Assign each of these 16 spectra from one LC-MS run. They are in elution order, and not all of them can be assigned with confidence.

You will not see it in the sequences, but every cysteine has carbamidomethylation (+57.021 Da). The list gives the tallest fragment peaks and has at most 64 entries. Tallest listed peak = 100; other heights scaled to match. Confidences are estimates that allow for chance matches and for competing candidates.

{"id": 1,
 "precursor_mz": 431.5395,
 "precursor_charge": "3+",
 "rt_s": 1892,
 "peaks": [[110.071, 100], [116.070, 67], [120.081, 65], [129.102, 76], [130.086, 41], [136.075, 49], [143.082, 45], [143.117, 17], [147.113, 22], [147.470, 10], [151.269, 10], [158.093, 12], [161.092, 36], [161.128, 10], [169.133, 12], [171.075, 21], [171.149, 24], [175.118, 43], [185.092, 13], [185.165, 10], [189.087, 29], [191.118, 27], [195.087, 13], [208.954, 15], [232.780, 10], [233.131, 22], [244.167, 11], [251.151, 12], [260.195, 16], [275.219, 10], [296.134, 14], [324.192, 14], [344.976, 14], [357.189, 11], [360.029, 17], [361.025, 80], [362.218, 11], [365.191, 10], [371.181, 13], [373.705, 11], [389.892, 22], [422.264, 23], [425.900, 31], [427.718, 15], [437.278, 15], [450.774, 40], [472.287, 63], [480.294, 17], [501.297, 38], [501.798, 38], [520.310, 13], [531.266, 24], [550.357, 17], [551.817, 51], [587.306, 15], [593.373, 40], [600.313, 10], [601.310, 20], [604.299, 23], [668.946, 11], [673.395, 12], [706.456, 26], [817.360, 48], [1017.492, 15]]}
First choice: unknown

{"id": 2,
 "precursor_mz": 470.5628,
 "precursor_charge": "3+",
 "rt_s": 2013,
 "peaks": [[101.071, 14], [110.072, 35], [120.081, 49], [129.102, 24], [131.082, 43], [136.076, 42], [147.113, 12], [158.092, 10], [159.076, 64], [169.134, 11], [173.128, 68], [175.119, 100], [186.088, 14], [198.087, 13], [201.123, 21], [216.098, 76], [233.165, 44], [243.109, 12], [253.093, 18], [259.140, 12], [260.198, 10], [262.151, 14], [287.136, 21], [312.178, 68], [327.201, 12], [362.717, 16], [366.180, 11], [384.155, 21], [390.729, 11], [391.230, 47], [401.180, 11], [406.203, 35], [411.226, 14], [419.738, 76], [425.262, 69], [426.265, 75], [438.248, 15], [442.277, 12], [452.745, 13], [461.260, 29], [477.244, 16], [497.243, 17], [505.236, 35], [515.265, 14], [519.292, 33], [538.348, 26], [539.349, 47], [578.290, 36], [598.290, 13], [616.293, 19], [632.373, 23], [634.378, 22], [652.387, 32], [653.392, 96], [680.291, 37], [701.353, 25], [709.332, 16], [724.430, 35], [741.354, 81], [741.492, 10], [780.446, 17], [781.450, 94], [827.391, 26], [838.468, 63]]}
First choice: DHLTNQPVNESR (80%)
Labelled peaks: y1 (175.119) | y7-H2O 2+ (406.203) | imm. H (110.072) | y4 (505.236) | y6 (701.353) | b2 (253.093) | b6 (709.332) | y2 (262.151) | imm. Q (101.071) | b3 (366.180) | y1-NH3 (158.092)

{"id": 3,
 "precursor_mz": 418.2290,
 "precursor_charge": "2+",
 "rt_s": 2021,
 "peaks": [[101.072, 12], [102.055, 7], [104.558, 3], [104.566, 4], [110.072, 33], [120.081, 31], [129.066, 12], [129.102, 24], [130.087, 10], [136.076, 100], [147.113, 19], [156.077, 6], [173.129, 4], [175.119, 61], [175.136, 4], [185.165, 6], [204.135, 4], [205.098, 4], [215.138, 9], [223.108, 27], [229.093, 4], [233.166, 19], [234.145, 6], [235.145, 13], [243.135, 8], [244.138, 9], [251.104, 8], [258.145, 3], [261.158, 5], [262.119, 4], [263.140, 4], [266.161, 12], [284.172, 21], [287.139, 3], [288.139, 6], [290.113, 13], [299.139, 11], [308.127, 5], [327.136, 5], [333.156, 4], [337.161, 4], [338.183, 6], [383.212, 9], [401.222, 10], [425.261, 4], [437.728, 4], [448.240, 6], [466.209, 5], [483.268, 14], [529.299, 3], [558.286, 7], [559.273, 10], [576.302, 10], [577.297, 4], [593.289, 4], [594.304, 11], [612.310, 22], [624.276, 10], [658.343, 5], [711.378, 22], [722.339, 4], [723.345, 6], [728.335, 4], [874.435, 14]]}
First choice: KHSAQHK (55%)
Labelled peaks: imm. H (110.072) | y1-H2O (129.102) | y2 (284.172) | y1 (147.113) | y4 (483.268) | imm. Q (101.072) | b2 (266.161) | y1-NH3 (130.087)

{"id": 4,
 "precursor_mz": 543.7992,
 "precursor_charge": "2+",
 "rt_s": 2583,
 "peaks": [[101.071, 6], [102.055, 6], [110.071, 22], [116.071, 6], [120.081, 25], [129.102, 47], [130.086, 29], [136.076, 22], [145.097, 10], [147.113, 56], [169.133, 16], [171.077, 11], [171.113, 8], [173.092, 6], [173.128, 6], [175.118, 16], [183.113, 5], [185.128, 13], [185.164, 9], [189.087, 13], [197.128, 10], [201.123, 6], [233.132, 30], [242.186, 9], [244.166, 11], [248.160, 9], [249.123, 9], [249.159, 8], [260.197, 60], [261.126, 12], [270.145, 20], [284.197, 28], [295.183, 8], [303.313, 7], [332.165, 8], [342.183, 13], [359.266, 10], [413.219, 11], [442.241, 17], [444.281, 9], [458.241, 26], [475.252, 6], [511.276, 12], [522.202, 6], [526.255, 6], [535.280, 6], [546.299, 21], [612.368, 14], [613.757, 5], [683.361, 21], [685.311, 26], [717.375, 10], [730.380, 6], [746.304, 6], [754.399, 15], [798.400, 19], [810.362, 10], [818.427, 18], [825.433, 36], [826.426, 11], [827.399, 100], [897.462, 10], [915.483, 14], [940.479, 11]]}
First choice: RGIDVNGDIK (80%)
Labelled peaks: b8 (827.399) | y2 (260.197) | y1 (147.113) | y1-H2O (129.102) | y1-NH3 (130.086) | b4 (442.241) | b9 (940.479) | y2-H2O (242.186) | precursor-NH3 2+ (535.280)

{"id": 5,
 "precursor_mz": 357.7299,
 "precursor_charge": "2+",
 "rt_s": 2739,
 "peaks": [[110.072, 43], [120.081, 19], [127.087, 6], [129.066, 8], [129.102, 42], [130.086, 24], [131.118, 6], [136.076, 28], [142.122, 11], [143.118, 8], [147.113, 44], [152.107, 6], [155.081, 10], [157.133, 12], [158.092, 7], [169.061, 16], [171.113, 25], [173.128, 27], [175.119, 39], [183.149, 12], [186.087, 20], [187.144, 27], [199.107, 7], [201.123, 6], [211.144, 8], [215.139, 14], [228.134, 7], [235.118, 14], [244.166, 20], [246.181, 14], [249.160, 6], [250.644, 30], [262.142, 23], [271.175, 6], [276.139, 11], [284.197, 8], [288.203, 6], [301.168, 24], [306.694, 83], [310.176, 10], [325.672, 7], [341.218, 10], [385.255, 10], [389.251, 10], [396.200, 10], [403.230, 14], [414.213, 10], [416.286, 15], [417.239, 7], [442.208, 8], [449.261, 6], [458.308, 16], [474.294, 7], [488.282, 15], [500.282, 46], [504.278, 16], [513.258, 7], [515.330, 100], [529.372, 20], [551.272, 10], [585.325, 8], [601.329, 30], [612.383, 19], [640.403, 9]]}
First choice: GQLGIVK (65%)
Labelled peaks: y1 (147.113) | y1-H2O (129.102) | y1-NH3 (130.086) | b2 (186.087) | y5 (529.372) | b2-NH3 (169.061) | y4 (416.286) | y2 (246.181) | y6-NH3 (640.403) | a2 (158.092) | a3 (271.175)

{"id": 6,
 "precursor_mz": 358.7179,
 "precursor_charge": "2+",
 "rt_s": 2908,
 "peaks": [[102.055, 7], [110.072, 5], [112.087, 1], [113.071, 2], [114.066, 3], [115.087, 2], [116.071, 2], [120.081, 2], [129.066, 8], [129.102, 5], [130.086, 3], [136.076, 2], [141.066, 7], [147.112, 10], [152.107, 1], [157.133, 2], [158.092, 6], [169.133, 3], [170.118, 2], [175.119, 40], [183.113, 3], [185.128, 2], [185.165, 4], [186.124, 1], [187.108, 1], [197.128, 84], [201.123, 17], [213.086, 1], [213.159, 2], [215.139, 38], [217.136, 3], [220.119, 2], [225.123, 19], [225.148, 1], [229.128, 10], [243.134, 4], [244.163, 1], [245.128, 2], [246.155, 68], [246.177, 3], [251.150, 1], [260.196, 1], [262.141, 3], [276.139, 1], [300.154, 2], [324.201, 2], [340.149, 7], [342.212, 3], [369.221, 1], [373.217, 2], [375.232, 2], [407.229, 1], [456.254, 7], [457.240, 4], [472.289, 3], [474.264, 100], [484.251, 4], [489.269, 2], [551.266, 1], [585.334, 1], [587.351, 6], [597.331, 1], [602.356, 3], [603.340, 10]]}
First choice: KGGVDLK (20%); GVKGDLK (15%)
Labelled peaks (top candidate): y1 (147.112) | y1-H2O (129.102) | b5 (457.240) | y1-NH3 (130.086) | b4 (342.212) | b4-H2O (324.201) | b5-H2O 2+ (220.119) | b2 (186.124) | y2 (260.196)

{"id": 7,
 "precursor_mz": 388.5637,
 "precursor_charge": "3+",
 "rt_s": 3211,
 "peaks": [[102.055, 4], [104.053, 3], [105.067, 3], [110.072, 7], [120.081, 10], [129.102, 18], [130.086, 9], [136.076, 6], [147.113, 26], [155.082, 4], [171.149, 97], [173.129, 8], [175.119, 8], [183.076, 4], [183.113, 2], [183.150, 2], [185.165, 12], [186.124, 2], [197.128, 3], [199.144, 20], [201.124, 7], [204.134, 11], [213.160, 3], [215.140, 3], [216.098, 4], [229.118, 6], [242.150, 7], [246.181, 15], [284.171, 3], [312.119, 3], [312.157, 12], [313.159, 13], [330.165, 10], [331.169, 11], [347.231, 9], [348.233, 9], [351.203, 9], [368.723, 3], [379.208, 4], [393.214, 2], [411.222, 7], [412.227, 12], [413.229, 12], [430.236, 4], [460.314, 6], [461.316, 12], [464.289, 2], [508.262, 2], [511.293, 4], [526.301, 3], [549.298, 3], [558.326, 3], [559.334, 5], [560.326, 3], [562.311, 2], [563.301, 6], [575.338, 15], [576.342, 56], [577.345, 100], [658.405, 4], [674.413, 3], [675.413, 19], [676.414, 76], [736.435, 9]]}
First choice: not identified

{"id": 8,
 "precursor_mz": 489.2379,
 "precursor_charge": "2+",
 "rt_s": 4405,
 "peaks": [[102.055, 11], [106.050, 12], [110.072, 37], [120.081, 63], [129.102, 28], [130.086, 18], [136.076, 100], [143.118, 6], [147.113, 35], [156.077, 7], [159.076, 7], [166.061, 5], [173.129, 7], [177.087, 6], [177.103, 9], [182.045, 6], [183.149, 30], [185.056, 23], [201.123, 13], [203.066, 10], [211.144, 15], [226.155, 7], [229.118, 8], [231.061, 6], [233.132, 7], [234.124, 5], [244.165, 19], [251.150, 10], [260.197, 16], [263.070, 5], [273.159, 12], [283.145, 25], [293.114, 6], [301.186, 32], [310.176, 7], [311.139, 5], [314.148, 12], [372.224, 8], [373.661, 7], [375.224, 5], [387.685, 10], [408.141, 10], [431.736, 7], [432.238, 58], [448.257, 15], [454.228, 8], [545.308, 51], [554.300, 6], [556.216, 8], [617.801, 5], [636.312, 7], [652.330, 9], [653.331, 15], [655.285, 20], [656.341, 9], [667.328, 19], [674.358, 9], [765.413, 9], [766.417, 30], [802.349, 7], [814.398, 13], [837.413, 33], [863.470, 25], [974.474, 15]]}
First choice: YFYEDLK (85%)
Backbone bonds with an ion: 5 of 6
Labelled peaks: imm. Y (136.076) | imm. F (120.081) | y1 (147.113) | y1-H2O (129.102) | a2 (283.145) | y5 (667.328) | y1-NH3 (130.086) | y2 (260.197) | y6 (814.398) | imm. E (102.055) | int(YED) (408.141) | y3 (375.224) | b2 (311.139)

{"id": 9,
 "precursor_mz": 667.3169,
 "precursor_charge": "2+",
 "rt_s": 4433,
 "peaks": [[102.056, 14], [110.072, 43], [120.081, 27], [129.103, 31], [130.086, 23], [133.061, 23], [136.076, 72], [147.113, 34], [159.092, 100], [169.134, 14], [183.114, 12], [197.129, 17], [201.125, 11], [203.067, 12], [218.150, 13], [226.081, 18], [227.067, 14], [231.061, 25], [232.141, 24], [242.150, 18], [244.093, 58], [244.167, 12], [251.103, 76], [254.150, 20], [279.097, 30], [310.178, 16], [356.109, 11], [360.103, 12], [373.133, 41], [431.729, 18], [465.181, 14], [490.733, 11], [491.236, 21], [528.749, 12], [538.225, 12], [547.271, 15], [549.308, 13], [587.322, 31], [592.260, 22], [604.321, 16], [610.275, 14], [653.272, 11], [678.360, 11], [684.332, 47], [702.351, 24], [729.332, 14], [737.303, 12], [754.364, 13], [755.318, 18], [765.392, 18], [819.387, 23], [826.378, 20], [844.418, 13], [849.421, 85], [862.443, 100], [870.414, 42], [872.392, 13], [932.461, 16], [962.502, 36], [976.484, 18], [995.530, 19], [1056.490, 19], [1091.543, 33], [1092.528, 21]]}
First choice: no reliable match

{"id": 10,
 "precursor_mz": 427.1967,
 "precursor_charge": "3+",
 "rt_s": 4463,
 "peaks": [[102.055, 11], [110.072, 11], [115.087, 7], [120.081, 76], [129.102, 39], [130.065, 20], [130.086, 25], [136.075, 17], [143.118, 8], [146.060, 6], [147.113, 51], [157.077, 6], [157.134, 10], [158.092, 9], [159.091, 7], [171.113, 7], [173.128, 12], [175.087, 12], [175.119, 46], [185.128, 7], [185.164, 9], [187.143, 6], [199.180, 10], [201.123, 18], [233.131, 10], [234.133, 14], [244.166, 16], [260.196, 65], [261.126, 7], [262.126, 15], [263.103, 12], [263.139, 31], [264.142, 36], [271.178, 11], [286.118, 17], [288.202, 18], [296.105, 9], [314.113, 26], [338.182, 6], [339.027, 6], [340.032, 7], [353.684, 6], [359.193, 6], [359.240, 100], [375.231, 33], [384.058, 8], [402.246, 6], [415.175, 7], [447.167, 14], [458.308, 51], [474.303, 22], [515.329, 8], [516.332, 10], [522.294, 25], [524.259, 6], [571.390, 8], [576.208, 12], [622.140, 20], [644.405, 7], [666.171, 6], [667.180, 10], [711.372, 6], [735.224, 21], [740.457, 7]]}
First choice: unidentified

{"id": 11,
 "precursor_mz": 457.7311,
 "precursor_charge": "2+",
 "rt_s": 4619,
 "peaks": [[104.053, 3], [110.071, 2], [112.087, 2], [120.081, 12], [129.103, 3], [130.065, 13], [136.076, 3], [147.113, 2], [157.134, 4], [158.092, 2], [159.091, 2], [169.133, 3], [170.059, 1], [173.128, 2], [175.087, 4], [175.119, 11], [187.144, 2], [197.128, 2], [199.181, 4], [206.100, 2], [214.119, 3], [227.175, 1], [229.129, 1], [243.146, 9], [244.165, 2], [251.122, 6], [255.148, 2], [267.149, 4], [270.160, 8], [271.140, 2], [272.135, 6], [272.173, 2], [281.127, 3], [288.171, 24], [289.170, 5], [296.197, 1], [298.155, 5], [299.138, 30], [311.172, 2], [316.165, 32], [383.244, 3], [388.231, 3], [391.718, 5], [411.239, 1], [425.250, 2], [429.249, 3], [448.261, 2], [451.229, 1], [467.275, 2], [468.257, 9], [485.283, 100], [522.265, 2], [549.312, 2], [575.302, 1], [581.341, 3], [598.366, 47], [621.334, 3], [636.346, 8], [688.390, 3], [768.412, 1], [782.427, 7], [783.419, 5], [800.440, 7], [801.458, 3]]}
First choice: MFSFVQR (70%)
Labelled peaks: imm. F (120.081) | y1 (175.119) | y5 (636.346) | a2 (251.122) | y6 (783.419) | imm. M (104.053) | y4 (549.312) | y1-NH3 (158.092) | imm. R-NH3 (112.087)

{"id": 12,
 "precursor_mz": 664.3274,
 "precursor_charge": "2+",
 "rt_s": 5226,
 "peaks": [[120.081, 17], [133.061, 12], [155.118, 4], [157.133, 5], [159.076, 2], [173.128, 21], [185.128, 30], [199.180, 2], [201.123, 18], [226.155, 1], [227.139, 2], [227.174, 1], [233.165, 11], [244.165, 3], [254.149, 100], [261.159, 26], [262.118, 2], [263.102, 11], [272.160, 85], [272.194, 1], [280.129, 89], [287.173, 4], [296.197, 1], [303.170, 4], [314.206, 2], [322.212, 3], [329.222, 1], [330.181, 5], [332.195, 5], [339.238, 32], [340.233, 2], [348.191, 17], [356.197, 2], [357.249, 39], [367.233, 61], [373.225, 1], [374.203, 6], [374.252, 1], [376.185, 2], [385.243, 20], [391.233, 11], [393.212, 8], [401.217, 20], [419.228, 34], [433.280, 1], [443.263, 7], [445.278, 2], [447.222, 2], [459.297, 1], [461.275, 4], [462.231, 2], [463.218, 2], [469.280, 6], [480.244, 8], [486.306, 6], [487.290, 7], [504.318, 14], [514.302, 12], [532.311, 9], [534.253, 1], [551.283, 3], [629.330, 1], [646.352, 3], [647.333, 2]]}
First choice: none found

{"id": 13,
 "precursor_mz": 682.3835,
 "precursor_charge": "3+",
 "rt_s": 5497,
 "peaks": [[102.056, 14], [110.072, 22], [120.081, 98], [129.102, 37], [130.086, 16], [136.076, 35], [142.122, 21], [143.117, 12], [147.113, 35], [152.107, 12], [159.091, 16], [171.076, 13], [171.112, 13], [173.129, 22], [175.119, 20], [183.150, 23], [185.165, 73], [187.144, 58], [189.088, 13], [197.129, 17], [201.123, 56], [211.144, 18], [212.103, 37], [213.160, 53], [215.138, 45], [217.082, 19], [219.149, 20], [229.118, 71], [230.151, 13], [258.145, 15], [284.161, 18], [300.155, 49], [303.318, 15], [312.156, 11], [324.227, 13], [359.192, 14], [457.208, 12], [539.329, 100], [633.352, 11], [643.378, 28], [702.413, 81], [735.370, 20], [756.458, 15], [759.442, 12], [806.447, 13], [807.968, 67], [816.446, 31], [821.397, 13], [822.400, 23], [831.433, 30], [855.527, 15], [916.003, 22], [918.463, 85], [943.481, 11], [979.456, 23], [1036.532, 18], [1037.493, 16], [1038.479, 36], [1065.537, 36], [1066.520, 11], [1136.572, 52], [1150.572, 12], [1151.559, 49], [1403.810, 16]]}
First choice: LTSEPNPDLIRPPNILQK (90%)
Backbone bonds with an ion: 5 of 17
Labelled peaks: y12 2+ (702.413) | y14 2+ (807.968) | a2 (187.144) | b2 (215.138) | y1-H2O (129.102) | y1 (147.113) | y16 2+ (916.003) | b3-H2O (284.161) | b2-H2O (197.129) | y1-NH3 (130.086) | y2-NH3 (258.145) | imm. E (102.056) | y13 2+ (759.442)

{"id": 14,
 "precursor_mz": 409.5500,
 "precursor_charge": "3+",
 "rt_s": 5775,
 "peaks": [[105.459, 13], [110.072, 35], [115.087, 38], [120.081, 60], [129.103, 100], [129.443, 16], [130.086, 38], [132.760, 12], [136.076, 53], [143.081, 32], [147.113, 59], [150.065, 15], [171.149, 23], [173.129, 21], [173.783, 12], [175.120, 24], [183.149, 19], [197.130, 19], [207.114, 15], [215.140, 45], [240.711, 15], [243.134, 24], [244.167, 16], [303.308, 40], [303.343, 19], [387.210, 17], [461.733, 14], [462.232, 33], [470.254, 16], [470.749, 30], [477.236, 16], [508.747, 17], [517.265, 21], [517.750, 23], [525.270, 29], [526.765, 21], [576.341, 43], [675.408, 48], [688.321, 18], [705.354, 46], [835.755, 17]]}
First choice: no reliable match

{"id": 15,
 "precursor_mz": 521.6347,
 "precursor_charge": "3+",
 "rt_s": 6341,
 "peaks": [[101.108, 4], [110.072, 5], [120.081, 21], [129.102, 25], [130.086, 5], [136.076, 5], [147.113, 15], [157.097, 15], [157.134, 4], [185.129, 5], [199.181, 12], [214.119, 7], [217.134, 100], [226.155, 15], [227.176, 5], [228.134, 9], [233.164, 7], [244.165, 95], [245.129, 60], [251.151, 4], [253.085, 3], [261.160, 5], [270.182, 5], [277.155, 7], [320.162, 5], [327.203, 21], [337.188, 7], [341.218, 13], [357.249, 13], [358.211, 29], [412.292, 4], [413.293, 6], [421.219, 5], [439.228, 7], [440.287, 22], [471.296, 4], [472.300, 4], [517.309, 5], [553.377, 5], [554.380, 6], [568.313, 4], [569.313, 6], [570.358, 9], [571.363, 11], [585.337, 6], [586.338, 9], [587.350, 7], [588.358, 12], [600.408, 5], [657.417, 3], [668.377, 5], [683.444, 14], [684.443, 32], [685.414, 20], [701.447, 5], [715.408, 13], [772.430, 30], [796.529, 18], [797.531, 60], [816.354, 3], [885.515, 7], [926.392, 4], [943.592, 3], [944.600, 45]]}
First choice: HLSTPQDALLNLIK (55%)
Labelled peaks: y4 2+ (244.165) | y1-H2O (129.102) | y1 (147.113) | y6 2+ (357.249) | b4 (439.228) | y1-NH3 (130.086) | imm. H (110.072) | b4-H2O (421.219) | y5 (600.408) | b2 (251.151) | imm. K (101.108)

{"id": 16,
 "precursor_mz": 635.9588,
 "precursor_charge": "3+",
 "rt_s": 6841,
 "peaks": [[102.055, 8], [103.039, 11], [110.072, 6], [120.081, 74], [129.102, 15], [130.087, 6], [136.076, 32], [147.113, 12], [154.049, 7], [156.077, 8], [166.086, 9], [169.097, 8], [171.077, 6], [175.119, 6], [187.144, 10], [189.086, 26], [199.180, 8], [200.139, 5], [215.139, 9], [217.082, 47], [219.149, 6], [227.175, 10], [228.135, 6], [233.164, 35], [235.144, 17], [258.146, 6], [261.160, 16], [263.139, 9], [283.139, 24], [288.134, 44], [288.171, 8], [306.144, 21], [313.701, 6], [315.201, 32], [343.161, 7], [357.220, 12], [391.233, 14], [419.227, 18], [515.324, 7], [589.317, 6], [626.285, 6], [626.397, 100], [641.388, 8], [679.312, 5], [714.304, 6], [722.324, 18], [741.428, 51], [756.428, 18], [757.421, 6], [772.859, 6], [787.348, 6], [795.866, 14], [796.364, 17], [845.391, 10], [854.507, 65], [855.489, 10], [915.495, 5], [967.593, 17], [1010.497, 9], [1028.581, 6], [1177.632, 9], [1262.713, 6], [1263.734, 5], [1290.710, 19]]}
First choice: none found

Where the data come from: Digestion was done with trypsin. Fragmentation used: HCD.